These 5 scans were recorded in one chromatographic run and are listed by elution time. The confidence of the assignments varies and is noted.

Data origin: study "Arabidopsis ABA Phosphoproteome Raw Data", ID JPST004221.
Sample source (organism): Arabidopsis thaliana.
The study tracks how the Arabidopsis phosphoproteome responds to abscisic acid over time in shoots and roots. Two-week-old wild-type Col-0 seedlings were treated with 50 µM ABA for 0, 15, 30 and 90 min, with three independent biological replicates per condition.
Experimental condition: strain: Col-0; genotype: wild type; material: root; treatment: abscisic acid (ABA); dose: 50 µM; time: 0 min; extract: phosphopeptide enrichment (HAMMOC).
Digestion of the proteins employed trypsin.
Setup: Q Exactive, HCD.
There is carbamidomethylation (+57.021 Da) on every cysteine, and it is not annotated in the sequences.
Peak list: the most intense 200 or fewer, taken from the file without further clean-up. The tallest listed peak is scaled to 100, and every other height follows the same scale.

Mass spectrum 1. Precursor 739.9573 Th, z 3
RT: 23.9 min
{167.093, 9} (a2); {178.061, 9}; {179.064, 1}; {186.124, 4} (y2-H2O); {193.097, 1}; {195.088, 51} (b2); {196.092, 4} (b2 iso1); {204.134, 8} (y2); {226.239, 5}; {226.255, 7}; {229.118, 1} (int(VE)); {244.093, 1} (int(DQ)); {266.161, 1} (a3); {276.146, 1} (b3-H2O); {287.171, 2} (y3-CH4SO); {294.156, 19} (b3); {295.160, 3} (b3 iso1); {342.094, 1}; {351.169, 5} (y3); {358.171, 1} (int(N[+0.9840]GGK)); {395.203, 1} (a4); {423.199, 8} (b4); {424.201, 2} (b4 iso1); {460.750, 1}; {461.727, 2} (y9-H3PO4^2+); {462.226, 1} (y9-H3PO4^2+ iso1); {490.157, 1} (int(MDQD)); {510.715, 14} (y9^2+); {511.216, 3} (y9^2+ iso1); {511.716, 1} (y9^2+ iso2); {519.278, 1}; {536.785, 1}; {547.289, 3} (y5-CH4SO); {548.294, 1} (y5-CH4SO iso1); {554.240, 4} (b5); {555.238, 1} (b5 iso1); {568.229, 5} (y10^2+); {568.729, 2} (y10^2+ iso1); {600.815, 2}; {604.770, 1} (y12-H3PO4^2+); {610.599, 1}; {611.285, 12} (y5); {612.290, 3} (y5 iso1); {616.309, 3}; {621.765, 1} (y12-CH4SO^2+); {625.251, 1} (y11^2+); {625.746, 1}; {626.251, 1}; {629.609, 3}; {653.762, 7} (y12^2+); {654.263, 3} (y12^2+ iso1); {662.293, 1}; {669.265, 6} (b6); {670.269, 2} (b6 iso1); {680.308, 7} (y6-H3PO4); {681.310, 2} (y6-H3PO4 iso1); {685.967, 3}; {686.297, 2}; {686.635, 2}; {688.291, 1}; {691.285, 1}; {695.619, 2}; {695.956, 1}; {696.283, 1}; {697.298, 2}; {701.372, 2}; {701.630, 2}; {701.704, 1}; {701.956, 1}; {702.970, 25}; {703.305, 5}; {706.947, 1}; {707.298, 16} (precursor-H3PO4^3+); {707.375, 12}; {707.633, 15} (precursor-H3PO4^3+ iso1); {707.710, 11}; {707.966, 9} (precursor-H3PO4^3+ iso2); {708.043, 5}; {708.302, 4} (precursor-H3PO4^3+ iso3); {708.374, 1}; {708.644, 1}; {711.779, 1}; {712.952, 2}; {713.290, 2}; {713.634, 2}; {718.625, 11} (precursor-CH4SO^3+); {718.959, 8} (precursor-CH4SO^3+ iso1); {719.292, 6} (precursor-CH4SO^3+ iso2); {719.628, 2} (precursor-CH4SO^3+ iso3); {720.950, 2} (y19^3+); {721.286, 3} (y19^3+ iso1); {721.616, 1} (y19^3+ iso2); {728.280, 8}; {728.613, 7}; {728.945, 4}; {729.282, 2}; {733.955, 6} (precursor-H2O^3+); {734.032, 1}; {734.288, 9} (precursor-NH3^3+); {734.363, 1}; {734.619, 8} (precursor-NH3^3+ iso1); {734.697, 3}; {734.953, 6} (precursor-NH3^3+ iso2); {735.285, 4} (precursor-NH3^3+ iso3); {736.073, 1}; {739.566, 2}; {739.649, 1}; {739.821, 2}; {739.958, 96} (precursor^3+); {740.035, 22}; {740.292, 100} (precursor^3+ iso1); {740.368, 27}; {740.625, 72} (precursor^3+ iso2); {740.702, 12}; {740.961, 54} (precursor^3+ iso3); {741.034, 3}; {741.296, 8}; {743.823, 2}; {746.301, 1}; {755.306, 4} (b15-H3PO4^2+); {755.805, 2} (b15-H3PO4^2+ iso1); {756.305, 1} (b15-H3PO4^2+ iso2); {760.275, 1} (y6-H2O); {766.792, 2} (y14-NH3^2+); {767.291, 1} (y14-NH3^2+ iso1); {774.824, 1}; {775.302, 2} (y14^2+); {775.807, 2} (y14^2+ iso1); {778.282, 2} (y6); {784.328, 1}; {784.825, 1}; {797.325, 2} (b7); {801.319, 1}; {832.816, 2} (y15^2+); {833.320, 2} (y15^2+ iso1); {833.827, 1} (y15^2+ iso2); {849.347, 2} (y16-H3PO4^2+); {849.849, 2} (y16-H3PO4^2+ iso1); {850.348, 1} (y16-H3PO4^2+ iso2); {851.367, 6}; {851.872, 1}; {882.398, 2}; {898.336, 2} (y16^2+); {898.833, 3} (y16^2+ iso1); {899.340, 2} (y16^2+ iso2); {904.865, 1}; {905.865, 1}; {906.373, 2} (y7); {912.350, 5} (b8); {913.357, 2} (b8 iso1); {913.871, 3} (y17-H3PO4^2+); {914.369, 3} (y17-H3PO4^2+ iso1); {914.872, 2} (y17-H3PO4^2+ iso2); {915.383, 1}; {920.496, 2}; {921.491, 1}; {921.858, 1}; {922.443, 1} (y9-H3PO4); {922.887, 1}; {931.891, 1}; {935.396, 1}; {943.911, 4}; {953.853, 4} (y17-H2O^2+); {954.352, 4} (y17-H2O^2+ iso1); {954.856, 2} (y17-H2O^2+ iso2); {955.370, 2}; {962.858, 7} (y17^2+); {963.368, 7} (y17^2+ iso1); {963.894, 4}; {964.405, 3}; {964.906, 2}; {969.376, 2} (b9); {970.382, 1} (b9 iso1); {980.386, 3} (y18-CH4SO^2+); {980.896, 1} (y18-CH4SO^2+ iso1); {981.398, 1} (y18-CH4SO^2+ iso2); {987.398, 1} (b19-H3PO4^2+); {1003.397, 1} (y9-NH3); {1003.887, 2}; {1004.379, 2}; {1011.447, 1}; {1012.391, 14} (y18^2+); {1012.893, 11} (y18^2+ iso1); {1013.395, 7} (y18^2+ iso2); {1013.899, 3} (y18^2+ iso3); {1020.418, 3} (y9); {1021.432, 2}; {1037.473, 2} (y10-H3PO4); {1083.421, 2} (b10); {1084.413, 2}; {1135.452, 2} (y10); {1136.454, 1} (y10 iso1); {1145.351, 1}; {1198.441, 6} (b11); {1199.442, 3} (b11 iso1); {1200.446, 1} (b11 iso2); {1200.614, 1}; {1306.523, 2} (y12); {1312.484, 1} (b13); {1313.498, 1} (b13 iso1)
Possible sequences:
1. GHVEMDQDGNN[+0.9840]GGKS[+79.9663]PYM[+15.9949]GK (prob. 0.90)
Backbone bonds with an ion: 16 of 19

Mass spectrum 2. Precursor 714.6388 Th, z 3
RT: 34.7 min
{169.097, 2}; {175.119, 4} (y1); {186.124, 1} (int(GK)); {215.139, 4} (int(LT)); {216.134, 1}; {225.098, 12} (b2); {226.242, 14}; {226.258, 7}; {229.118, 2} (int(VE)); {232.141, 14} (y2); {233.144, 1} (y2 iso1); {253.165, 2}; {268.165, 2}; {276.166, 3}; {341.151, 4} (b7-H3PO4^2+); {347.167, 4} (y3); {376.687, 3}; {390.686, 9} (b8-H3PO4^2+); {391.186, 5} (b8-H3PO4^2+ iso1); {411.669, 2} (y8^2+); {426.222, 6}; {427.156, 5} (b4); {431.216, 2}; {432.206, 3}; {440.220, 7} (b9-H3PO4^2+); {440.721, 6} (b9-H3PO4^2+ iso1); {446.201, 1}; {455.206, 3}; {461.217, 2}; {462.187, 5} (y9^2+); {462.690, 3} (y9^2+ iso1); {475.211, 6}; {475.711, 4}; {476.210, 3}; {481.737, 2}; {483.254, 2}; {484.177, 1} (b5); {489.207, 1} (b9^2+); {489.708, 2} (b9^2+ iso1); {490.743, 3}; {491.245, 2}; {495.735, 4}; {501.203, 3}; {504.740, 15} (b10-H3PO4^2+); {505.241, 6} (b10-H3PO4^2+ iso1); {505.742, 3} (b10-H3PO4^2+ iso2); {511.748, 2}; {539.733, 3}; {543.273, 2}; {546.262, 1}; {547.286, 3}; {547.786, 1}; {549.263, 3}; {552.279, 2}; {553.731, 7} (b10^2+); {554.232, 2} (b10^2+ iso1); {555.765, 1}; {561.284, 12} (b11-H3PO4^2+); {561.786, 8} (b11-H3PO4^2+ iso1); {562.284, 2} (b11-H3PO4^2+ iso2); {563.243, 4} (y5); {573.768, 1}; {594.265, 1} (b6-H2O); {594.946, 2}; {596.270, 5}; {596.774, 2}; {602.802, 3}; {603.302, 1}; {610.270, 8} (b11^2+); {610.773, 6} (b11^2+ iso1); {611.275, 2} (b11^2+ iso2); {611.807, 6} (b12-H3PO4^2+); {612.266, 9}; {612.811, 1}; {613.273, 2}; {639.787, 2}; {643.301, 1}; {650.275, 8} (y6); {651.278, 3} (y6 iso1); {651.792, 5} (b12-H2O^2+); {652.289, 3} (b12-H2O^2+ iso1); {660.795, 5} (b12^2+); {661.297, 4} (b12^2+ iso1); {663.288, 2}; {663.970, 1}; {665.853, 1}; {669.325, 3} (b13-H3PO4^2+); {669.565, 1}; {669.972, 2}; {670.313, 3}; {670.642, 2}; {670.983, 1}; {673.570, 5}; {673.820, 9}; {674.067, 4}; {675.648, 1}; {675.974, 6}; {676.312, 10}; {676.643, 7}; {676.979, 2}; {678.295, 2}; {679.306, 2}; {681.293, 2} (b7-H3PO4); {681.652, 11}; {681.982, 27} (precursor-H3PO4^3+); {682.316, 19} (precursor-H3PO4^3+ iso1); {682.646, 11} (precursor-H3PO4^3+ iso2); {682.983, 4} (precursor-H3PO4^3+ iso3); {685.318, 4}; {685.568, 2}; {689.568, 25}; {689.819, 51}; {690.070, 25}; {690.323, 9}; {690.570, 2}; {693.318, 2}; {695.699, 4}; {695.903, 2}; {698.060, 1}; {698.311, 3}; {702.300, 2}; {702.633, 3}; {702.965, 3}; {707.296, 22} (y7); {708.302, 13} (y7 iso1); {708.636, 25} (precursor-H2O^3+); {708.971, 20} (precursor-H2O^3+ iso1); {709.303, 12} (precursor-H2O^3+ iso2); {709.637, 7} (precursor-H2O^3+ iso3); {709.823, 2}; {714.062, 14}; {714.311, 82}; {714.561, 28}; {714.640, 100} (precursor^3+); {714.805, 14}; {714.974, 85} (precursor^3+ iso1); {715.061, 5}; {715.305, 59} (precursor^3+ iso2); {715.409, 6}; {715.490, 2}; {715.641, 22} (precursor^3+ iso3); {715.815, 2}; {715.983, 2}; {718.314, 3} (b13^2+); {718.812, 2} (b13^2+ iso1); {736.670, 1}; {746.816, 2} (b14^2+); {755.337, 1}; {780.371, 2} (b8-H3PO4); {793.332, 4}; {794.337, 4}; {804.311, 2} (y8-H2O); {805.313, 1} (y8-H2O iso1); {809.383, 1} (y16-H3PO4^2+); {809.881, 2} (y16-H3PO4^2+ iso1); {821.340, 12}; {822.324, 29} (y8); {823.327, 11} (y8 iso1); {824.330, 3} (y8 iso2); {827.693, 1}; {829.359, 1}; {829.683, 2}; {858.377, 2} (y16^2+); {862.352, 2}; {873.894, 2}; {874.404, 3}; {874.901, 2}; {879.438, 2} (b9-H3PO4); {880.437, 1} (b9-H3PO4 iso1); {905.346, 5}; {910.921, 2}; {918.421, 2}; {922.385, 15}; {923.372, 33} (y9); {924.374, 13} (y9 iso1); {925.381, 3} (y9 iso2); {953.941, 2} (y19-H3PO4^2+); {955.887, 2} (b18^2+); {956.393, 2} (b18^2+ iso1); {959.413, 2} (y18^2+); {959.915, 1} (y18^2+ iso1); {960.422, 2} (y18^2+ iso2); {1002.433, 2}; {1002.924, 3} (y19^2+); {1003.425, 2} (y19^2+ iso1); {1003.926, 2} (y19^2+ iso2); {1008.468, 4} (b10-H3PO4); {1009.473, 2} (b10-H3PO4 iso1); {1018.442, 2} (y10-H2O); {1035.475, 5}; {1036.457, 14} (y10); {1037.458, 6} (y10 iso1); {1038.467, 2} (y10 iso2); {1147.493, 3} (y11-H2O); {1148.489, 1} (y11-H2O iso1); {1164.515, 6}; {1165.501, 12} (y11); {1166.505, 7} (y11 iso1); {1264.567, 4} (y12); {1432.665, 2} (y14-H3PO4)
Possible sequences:
1. HSSDGKS[+79.9663]VVELTN[+0.9840]GSSEDGR (prob. 0.90)
Backbone bonds with an ion: 15 of 19

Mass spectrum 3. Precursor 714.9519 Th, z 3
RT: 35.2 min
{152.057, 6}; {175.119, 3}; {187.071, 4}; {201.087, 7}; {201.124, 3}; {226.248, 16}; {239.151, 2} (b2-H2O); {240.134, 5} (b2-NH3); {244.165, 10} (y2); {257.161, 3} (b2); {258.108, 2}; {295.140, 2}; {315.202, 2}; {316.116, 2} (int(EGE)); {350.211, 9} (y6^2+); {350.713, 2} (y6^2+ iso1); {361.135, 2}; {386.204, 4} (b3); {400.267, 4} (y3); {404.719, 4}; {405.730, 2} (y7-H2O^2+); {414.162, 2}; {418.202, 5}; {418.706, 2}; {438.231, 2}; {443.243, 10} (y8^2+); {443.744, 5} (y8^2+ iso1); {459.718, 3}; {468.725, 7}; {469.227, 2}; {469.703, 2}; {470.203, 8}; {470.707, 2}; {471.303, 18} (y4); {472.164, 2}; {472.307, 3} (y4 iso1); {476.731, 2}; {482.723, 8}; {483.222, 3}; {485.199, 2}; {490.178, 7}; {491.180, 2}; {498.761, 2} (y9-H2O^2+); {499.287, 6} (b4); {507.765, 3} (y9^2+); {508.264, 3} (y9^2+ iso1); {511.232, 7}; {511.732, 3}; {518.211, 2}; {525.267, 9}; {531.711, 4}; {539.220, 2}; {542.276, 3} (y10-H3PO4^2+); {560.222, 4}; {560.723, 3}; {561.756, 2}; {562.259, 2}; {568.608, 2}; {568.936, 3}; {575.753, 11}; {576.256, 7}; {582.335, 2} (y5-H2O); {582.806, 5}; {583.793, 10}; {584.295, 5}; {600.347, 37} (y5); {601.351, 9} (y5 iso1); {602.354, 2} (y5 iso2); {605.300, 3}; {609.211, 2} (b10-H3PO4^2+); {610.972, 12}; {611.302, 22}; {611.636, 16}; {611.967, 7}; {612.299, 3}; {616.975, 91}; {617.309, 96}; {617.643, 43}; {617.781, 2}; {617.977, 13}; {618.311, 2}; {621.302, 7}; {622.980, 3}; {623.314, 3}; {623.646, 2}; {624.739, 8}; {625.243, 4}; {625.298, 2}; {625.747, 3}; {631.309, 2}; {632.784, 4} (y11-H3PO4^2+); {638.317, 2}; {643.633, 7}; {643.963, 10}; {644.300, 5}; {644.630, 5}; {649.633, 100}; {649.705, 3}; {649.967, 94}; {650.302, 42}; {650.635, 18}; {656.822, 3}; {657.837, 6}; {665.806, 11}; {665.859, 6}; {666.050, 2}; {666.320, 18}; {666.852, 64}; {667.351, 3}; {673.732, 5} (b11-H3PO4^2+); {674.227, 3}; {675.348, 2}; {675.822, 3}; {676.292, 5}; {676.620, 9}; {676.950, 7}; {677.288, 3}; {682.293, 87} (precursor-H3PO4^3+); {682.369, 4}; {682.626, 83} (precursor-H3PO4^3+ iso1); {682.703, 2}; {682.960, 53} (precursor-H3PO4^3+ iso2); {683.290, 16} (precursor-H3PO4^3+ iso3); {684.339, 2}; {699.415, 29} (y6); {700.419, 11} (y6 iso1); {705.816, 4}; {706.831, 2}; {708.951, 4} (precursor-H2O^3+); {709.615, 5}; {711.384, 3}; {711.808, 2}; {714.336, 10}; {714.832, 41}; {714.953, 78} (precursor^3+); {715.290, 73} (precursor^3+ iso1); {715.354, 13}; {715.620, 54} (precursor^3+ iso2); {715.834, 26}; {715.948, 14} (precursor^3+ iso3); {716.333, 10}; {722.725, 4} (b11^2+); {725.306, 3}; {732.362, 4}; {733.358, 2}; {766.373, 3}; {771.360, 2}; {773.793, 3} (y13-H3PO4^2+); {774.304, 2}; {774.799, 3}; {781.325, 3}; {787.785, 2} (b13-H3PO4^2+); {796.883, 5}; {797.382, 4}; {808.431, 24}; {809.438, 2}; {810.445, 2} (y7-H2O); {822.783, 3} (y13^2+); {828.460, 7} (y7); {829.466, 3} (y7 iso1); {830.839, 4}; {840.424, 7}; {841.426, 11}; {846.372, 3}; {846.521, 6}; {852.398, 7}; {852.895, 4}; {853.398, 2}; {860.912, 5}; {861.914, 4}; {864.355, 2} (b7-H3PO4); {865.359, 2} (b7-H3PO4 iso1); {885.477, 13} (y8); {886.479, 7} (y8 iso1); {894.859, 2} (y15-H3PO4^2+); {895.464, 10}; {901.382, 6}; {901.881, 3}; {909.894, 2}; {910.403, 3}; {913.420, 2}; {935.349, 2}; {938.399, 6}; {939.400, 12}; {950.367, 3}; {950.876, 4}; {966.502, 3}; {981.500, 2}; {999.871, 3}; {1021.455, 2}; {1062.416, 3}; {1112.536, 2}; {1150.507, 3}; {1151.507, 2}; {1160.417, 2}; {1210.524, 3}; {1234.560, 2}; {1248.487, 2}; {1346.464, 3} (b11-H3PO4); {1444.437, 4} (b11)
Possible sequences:
1. KQELS[+79.9663]DT[+79.9663]S[+79.9663]EGEVEARPK (prob. 0.98)
Backbone bonds with an ion: 11 of 16

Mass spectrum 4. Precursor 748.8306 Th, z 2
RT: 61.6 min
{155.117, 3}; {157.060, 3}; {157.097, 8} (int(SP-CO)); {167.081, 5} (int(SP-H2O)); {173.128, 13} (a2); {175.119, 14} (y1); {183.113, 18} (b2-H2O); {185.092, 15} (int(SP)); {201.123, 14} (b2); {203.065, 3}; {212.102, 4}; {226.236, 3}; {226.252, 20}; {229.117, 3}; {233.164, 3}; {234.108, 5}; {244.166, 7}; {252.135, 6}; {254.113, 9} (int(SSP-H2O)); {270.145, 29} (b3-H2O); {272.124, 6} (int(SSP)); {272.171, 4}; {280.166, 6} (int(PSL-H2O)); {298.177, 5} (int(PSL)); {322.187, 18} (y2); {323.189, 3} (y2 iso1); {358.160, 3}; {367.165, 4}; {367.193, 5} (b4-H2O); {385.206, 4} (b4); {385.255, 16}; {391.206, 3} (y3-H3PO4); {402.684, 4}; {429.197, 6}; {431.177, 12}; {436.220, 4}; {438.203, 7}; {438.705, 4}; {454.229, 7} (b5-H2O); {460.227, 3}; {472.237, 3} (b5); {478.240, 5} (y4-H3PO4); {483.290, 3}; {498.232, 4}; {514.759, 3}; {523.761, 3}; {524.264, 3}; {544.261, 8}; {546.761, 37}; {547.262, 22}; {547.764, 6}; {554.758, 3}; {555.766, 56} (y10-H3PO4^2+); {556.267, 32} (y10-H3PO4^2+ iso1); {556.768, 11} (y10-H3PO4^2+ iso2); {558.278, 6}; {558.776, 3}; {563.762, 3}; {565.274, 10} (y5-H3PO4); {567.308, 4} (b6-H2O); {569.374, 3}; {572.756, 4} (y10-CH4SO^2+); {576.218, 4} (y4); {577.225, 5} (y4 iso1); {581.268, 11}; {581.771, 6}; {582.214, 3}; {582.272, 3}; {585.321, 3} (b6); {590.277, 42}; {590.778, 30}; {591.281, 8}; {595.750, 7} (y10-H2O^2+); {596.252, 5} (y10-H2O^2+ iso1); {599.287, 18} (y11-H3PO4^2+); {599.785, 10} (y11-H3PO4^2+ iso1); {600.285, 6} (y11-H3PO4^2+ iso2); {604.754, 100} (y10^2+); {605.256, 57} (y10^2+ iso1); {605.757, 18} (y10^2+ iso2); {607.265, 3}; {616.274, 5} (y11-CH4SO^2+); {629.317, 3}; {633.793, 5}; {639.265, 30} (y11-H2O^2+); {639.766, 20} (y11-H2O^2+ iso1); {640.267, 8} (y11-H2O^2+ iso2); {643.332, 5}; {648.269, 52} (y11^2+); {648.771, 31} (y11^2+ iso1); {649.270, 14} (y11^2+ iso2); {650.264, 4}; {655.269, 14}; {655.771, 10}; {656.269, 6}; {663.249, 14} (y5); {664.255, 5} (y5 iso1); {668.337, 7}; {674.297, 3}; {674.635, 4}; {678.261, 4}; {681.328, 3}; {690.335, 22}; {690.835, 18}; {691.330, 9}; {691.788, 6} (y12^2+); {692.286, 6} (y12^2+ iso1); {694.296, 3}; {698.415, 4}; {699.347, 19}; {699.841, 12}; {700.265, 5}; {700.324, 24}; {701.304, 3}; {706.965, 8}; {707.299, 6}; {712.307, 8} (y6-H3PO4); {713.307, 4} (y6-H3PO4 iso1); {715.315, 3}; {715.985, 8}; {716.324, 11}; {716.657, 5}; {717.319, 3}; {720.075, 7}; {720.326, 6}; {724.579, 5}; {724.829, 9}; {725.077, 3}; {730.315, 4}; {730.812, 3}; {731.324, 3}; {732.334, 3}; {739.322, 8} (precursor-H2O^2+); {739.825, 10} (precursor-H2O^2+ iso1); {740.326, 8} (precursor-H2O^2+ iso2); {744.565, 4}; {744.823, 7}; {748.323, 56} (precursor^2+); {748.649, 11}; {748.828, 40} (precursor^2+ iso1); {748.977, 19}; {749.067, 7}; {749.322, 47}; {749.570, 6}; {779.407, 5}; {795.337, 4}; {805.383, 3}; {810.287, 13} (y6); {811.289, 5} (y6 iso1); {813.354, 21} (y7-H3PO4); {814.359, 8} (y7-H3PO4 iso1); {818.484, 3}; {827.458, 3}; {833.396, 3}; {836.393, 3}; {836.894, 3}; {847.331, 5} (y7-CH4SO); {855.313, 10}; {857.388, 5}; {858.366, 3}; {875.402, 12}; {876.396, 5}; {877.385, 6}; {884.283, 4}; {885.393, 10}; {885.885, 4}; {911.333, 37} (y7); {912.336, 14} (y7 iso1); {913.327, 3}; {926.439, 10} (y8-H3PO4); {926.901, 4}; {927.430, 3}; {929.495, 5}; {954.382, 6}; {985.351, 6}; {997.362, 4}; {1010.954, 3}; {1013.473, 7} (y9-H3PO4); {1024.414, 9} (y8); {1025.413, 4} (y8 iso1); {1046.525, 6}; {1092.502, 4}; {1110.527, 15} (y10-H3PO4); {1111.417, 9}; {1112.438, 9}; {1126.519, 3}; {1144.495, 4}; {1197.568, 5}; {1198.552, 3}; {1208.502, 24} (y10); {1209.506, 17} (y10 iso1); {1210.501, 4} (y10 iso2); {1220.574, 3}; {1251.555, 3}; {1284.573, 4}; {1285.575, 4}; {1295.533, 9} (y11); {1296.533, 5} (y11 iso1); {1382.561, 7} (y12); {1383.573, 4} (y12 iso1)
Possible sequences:
1. ISSPSLTM[+15.9949]SSS[+79.9663]FR selected as M+1 (prob. 0.70)
2. ISSPSLTM[+15.9949]SS[+79.9663]SFR selected as M+1 (prob. 0.30)

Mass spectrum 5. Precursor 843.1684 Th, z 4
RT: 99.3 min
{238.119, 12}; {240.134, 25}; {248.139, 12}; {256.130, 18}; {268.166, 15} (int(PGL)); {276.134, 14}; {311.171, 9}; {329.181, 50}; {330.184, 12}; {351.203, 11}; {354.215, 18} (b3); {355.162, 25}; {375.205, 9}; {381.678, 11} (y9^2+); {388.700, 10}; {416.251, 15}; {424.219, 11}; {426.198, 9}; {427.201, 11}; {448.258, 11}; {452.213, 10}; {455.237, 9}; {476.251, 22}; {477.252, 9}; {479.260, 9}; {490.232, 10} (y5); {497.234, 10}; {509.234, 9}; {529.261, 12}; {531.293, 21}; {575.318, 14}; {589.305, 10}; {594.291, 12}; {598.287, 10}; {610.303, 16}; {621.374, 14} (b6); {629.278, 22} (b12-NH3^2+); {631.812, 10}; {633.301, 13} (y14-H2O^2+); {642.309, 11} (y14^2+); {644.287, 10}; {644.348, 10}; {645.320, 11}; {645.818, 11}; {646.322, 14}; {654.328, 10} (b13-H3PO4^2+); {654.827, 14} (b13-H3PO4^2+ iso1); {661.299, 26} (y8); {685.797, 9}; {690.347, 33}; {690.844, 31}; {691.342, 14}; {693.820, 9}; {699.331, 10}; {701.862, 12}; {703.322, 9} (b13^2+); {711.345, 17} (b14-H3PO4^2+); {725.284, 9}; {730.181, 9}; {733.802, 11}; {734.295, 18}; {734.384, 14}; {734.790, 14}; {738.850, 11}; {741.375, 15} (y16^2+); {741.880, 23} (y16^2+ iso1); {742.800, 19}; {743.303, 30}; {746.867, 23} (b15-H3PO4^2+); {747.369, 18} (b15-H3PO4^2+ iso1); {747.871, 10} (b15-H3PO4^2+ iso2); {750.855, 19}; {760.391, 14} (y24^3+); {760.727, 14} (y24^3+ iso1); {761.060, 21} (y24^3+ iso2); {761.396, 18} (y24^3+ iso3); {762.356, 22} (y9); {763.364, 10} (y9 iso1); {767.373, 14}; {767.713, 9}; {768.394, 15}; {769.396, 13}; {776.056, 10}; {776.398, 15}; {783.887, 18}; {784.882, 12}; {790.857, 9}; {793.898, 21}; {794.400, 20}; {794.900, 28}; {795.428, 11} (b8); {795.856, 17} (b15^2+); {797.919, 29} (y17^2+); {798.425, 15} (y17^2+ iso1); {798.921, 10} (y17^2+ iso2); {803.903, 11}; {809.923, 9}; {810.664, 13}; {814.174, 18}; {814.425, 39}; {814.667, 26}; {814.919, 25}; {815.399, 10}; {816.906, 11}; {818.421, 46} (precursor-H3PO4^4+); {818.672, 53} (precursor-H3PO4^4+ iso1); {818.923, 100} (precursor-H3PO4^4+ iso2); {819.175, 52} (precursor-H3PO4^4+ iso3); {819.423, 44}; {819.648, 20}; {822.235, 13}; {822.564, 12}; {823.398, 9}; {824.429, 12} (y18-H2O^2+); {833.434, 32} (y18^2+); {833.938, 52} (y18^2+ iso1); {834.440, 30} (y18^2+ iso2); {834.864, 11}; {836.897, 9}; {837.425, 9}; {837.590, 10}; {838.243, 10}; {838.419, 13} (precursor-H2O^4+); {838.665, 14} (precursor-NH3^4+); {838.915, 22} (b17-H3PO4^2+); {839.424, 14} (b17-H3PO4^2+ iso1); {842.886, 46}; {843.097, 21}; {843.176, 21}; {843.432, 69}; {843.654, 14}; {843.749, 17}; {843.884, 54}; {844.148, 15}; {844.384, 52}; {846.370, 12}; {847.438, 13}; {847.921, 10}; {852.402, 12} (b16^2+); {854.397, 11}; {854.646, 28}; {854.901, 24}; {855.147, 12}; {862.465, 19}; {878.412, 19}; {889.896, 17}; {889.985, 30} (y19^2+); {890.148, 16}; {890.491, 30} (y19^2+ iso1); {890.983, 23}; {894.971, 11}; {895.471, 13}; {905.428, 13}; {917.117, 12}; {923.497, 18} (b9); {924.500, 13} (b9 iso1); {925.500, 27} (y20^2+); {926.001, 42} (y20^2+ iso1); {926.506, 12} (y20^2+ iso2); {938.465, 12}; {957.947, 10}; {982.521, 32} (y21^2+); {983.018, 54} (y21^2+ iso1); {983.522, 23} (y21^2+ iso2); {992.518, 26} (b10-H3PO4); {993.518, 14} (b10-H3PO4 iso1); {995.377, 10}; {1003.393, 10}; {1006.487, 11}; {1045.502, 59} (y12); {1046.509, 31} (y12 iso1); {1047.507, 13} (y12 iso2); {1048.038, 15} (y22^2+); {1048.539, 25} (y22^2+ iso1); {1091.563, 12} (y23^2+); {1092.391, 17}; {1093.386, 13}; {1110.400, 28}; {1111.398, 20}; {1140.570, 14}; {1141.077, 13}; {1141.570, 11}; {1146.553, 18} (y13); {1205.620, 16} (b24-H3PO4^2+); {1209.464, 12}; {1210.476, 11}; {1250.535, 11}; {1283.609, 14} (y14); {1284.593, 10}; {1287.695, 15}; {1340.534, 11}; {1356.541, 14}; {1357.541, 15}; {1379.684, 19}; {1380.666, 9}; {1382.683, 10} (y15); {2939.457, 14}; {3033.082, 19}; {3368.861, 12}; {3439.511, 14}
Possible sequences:
1. KPQPGLSSQS[+79.9663]PSMNALALVVHTPSVTGGGGSGNR selected as M+1 (prob. 0.90)
Backbone bonds with an ion: 20 of 33